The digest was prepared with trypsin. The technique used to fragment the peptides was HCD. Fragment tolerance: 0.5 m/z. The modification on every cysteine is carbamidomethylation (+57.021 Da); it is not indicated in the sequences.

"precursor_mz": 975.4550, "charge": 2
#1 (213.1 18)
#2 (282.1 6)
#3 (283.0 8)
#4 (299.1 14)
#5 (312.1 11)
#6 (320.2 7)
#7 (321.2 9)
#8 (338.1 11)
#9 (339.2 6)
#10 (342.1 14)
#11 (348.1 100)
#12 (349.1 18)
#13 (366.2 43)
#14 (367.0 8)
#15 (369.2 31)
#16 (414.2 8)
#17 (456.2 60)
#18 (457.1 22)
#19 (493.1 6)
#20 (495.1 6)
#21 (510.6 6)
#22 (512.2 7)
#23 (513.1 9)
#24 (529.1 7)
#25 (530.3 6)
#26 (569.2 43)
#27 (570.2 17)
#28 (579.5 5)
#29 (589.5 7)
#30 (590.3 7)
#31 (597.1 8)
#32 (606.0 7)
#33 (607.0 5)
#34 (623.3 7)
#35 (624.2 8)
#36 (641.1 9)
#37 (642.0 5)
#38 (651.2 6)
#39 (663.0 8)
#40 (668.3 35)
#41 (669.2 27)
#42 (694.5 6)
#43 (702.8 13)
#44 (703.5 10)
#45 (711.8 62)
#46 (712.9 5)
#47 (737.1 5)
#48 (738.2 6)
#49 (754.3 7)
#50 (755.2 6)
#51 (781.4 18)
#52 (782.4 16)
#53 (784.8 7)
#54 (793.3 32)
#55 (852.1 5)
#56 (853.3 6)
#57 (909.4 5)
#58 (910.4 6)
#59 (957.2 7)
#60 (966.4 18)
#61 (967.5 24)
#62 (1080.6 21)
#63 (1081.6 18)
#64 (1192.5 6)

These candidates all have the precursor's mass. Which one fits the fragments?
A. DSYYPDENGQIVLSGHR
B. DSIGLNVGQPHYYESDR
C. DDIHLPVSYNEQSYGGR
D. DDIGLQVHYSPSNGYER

Option A. Matched fragment ions of the b and y series: 14 for A, 2 for B, 3 for C and 2 for D.

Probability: 99%
Fragment assignments: y2 (312.1), a3 (338.1), b3-H2O (348.1), b3 (366.2), b3 M+1 (367.0), y3 (369.2), y4 (456.2), y4 M+1 (457.1), b4 (529.1), y5 (569.2), y5 M+1 (570.2), y6-NH3 (651.2), y12^2+ (663.0), y6 (668.3), y13^2+ (711.8), y7 (781.4), y14^2+ (793.3), b7-H2O (852.1), y8 (909.4), y10 (1080.6), y10 M+1 (1081.6), y11-NH3 (1192.5)